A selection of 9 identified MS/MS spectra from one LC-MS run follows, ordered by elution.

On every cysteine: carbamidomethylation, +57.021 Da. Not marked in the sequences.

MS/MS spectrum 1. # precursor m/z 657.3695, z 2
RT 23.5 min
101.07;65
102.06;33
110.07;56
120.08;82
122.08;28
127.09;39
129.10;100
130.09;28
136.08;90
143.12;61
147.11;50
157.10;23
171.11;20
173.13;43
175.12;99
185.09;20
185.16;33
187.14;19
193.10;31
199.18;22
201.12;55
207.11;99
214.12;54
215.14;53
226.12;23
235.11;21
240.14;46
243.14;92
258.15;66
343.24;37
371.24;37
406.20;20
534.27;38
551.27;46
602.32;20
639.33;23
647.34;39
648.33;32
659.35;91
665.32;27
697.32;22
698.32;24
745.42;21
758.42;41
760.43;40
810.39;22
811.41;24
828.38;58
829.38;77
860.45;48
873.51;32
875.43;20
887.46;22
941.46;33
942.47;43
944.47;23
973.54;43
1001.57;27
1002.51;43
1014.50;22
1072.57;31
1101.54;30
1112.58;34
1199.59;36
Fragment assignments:
175.12,y(1)
101.07,imm(Q)
760.43,y(7)
647.34,y(6)
534.27,y(5)
873.51,y(8)
1001.57,y(9)
157.10,a(2)
185.09,b(2)
406.20,y(4)
Proposed peptides:
1. SPQQLLLQGSSR (prob. 90%)
Elemental formula: C55H96N18O19 | Cleavages seen: 8 of 11 | Protein's organism: Homo sapiens | Order taken from the database: S1-P2, G9-S11
Probably co-isolated: VNVDEVGGEALGR, charge 2, m/z 657.84; its peaks: b(2) 214.12, y(6) 602.32, y(7) 659.35, y(8) 758.42, y(9) 887.46

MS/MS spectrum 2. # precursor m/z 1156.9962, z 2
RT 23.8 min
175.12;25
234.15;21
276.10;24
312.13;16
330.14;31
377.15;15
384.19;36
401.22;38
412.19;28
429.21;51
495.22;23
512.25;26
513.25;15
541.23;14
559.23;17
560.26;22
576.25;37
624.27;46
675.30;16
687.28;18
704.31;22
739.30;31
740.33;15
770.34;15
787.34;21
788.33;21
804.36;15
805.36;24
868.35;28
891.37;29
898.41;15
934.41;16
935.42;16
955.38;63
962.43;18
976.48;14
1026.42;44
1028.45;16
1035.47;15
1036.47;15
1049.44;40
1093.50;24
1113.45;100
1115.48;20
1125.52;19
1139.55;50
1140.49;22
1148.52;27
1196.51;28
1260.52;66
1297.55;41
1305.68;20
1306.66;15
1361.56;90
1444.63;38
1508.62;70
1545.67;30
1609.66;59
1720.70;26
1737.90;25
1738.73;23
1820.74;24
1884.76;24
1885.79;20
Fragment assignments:
1113.45,y(10)
1361.56,y(12)
1508.62,y(13)
1260.52,y(11)
955.38,y(8)
1609.66,y(14)
429.21,b(5)
624.27,y(5)
1026.42,y(9)
1297.55,y(12)-CH4SO
1049.44,y(18)++
1444.63,y(13)-CH4SO
401.22,a(5)
576.25,b(6)
330.14,b(4)
739.30,y(6)
1545.67,y(14)-CH4SO
891.37,y(8)-CH4SO
1196.51,y(11)-CH4SO
412.19,b(5)-NH3
1720.70,y(15)-NH3
512.25,b(6)-CH4SO
1884.76,y(16)
805.36,b(8)
276.10,M[+15.9949]Q internal
704.31,b(7)
788.33,b(8)-NH3
787.34,b(8)-H2O
234.15,y(2)
687.28,b(7)-NH3
675.30,y(6)-CH4SO
312.13,b(4)-H2O
934.41,b(9)-H2O
377.15,M[+15.9949]QT internal
1036.47,b(10)-H2O iso1
1035.47,b(10)-H2O
Proposed peptides:
1. AGSNVM[+15.9949]QTFTFSASEDNM[+15.9949]ESK (prob. 99%)
Elemental formula: C94H145N25O39S2 | Cleavages seen: 14 of 20 | Protein's organism: Homo sapiens | Order taken from the database: A1-S3, S14-E15, N17-E19, S20-K21

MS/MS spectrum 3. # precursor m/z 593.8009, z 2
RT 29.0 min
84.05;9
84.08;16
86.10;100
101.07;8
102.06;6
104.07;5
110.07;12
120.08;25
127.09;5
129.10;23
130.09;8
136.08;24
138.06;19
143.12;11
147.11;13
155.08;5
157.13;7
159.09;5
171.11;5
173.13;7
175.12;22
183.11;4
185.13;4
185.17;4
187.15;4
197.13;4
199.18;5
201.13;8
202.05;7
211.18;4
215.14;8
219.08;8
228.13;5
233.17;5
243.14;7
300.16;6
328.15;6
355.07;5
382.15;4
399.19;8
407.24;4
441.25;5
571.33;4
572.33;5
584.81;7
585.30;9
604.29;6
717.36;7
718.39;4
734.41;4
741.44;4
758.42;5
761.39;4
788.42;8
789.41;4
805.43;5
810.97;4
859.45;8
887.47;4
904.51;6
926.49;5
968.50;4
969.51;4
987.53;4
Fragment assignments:
86.10,imm(L/I)
136.08,imm(Y)
129.10,y(1)-H2O
84.08,imm(K-NH3)
147.11,y(1)
788.42,y(7)-NH3
219.08,b(2)
130.09,y(1)-NH3
904.51,y(8)-CH4SO
155.08,b(2)-CH4SO
805.43,y(7)
407.24,y(3)
734.41,y(6)
382.15,b(3)
968.50,y(8)
Proposed peptides:
1. AM[+15.9949]YAVDLM[+15.9949]LK (prob. 99%)
Elemental formula: C52H87N11O16S2 | Cleavages seen: 5 of 9 | Protein's organism: Homo sapiens | Order taken from the database: A1-M2, V5-L7, M8-L9

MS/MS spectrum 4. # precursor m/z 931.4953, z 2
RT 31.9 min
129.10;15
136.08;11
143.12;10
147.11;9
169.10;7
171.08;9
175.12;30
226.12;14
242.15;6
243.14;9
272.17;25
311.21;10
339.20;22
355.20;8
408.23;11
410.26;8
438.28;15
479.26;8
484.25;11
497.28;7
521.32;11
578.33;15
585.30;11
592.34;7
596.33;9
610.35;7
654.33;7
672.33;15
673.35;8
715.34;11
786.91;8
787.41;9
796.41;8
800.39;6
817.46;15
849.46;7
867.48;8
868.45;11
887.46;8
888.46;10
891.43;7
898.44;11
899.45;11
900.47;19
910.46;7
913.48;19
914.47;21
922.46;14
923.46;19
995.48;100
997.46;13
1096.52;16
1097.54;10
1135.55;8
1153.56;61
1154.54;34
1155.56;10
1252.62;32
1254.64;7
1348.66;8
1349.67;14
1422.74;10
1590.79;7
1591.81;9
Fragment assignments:
995.48,y(9)
1153.56,y(11)
1252.62,y(12)
175.12,y(1)
272.17,y(2)
339.20,LPAG internal
1096.52,y(10)
672.33,y(6)
226.12,PAG internal
922.46,precursor-H2O++
585.30,y(5)
898.44,y(8)
1422.74,y(14)
787.41,y(16)-NH3++
887.46,y(18)-NH3++
786.91,y(16)-H2O++
479.26,b(6)-H2O
1135.55,y(11)-H2O
1348.66,y(13)-NH3
592.34,b(7)-H2O
169.10,PA internal
1590.79,b(17)
610.35,b(7)
654.33,y(6)-H2O
242.15,AGL internal
Proposed peptides:
1. ASLPAGLVGTPPESPSEPR (prob. 99%)
Elemental formula: C81H132N22O28 | Cleavages seen: 10 of 18 | Protein's organism: Homo sapiens | Order taken from the database: A1-A5, G6-L7, P12-E13, P15-E17

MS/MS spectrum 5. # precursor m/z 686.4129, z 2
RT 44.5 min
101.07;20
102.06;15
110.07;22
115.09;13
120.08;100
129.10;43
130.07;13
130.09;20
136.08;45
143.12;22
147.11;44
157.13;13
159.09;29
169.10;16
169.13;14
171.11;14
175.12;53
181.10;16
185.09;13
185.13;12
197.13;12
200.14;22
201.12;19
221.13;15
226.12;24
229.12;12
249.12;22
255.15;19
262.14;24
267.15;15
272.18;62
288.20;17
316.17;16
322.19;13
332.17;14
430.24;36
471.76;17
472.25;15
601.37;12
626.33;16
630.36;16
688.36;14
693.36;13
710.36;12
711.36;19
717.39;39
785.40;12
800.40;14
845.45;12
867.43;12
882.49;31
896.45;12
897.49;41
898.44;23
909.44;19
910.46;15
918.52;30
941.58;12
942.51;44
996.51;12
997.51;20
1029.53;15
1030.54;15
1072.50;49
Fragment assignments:
147.11,y(1)
129.10,y(1)-H2O
130.09,y(1)-NH3
101.07,imm(Q)
332.17,b(3)
157.13,a(2)
185.13,b(2)
601.37,y(5)
941.58,y(8)
Proposed peptides:
1. LAM[+15.9949]VQLVLNNLK (prob. 90%)
Elemental formula: C61H110N16O17S | Cleavages seen: 5 of 11 | Protein's organism: Homo sapiens | Order taken from the database: L1-A2, Q5-V7, L8-L11
Probably co-isolated: GGTPAFLPSSLSPQSSLPASR, charge 3, m/z 686.37; its peaks: y(1) 175.12, y(4) 430.24, y(6) 630.36, y(7) 717.39, y(8) 845.45, y(9) 942.51

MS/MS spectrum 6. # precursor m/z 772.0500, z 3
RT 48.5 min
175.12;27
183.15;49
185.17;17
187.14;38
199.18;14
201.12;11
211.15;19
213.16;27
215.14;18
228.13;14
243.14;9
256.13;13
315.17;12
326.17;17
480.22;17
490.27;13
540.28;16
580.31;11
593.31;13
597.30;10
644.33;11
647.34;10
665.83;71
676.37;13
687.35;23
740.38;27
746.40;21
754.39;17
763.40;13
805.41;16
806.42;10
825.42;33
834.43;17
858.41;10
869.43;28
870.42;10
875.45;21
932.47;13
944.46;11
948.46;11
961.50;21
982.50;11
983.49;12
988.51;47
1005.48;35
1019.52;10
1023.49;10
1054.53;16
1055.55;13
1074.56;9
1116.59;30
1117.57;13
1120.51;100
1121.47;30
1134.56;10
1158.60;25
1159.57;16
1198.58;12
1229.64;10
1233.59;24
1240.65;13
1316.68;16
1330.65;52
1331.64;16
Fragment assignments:
825.42,b(8)
869.43,y(7)
175.12,y(1)
740.38,y(6)
754.39,b(7)
480.22,y(4)
593.31,y(5)
1198.58,y(10)
983.49,y(8) iso1
982.50,y(8)
Proposed peptides:
1. LRPDANSAYQDTLEFLM[+15.9949]ASR (prob. 90%)
Elemental formula: C99H156N28O34S | Cleavages seen: 9 of 19 | Protein's organism: Homo sapiens | Order taken from the database: L1-S7, Y9-Q10, D11-T12, M17-S19
Probably co-isolated: TIPIDGNFFTYTR, charge 2, m/z 772.90; its peaks: b(2) 215.14, y(4) 540.28, y(5) 687.35, y(7) 948.46, y(8) 1005.48, y(9) 1120.51, y(10) 1233.59

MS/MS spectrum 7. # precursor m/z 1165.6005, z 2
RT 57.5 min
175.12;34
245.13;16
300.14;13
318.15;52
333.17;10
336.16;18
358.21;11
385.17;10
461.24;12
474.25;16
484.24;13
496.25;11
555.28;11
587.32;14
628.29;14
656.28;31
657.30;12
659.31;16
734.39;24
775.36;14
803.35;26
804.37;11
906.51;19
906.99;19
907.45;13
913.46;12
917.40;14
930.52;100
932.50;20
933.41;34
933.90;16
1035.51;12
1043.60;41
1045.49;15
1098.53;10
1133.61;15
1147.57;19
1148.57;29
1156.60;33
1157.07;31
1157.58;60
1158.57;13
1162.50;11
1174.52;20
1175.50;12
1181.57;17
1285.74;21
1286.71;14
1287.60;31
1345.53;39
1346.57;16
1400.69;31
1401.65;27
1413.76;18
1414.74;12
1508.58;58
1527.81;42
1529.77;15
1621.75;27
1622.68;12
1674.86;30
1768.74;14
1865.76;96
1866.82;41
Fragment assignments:
930.52,y(8)
1527.81,y(13)
1043.60,y(9)
175.12,y(1)
1156.60,precursor-H2O++
1400.69,b(12)
1157.07,precursor-NH3++
656.28,b(6)
1287.60,b(11)
803.35,b(7)
734.39,y(6)
1285.74,y(11)
1413.76,y(12)
474.25,y(4)
917.40,b(8)
587.32,y(5)
775.36,a(7)
628.29,a(6)
Proposed peptides:
1. NFAADHFNQEILPVFLNANR (prob. 99%)
Elemental formula: C106H156N30O30 | Cleavages seen: 10 of 19 | Protein's organism: Homo sapiens | Order taken from the database: N1-H6, E10-I11, P13-V14, N17-N19

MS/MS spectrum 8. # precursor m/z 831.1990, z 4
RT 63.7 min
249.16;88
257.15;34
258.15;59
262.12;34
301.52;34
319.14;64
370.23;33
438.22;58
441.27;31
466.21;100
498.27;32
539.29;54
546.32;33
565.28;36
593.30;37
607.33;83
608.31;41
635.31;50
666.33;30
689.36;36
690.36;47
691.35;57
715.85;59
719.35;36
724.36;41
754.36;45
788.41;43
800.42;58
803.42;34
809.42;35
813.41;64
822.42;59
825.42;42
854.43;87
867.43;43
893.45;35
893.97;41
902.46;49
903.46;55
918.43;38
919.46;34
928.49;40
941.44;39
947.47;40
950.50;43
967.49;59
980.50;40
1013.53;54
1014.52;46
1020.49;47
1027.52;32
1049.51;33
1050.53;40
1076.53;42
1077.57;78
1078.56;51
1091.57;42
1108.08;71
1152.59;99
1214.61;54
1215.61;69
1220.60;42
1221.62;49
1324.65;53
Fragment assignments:
607.33,y(5)
1077.57,y(9)
258.15,b(3)
715.85,y(13)-NH3++
539.29,y(9)++
1221.62,y(11)
754.36,y(6)
867.43,y(7)
724.36,y(13)++
893.97,b(17)-NH3++
809.42,y(22)+++
666.33,b(7)-H2O
Proposed peptides:
1. SAVLSEPVLFLKPSTAYAPEGSPILM[+15.9949]PAYTR (prob. 90%)
Elemental formula: C153H241N35O45S | Cleavages seen: 8 of 30 | Protein's organism: Homo sapiens | Order taken from the database: S1-V3, L4-L9, F10-A18, P19-E20, G21-S22, P23-I24, P27-R31

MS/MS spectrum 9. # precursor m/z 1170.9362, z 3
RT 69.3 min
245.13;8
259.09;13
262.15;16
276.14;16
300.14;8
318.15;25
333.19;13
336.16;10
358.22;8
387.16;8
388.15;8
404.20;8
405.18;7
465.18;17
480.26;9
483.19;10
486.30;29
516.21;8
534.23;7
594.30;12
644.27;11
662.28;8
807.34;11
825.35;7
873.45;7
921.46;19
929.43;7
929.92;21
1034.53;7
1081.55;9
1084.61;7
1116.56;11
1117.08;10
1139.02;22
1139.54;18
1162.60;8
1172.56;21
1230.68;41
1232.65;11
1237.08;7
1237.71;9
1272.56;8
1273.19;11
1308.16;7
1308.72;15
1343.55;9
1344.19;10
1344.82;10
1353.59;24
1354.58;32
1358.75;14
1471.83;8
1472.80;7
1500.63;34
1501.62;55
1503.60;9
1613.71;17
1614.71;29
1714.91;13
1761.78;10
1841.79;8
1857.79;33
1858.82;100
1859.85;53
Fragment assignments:
1230.68,y(11)
486.30,y(4)
921.46,y(8)
1358.75,y(12)
259.09,b(2)
644.27,b(5)-H2O
807.34,b(6)-H2O
1471.83,y(13)
388.15,b(3)-H2O
516.21,b(4)-H2O
662.28,b(5)
1034.53,y(9)
534.23,b(4)
825.35,b(6)
Proposed peptides:
1. EEFQQYAAALQAGM[+15.9949]EIGWLKPVIGSQYPLEK (prob. 90%)
Elemental formula: C161H244N38O48S | Cleavages seen: 10 of 30 | Protein's organism: Homo sapiens | Order taken from the database: F3-Q4, A7-W18, P21-V22, G24-Y27, P28-K31

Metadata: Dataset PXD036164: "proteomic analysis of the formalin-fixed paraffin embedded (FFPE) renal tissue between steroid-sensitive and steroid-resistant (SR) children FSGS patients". organism=Homo sapiens. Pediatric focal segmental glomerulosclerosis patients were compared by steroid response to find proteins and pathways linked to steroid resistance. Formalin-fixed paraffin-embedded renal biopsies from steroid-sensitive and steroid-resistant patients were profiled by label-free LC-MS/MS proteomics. Conditions of this sample: material: kidney biopsy, formalin-fixed paraffin-embedded; clinical group: focal segmental glomerulosclerosis (children). Digestion of the proteins employed trypsin. Tandem mass spectra were obtained on Q Exactive HF by means of HCD fragmentation.